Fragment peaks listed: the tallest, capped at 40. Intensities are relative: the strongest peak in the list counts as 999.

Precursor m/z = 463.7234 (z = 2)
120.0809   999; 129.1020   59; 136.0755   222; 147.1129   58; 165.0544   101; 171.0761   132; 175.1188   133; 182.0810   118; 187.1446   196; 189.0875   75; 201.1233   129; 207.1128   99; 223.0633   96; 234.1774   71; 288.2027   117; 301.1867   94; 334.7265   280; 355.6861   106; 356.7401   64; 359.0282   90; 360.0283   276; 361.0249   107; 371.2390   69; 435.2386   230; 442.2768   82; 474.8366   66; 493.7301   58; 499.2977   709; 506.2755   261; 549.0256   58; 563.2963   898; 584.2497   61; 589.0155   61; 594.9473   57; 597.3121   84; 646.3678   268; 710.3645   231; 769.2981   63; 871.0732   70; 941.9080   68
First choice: ESFGAM(+15.99)LR
Est. probability: 0.99
Alternative assignments: nothing close
Modified residues: oxidation on M6
Calculated mass: 925.4328 Da
Protein: Pilus assembly protein PilO (THSYN_10330, A0A2K8U6U3)
Residues: 85-92
Organism: Candidatus Thiodictyon
Precursor neutral mass: 925.432 Da
Residues the ladder does not order: E1-S2
What each peak is: 175.1188 y1 +R | 288.2027 y2 +L | 435.2386 y3 +M(+15.99) | 506.2755 y4 +A | 563.2963 y5 +G | 710.3645 y6 +F | 355.6861 y6²⁺ | 371.2390 y3-CH4SO | 442.2768 y4-CH4SO | 499.2977 y5-CH4SO | 646.3678 y6-CH4SO | 189.0875 a2 | 120.0809 immonium F

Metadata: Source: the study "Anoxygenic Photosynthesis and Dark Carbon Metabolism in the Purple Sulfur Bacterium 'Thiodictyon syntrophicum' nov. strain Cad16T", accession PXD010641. The sample comes from Candidatus Thiodictyon syntrophicum str. Cad16. Recorded for this sample: strain: Cad16T; genome: GCA_002813775.1; material: cells from in situ dialysis bag culture; medium: autotrophic Pfennig's medium II; setting: Lake Cadagno chemocline, in situ. Peptides were generated by digestion with trypsin. Mass spectrometer Q Exactive, fragmentation HCD.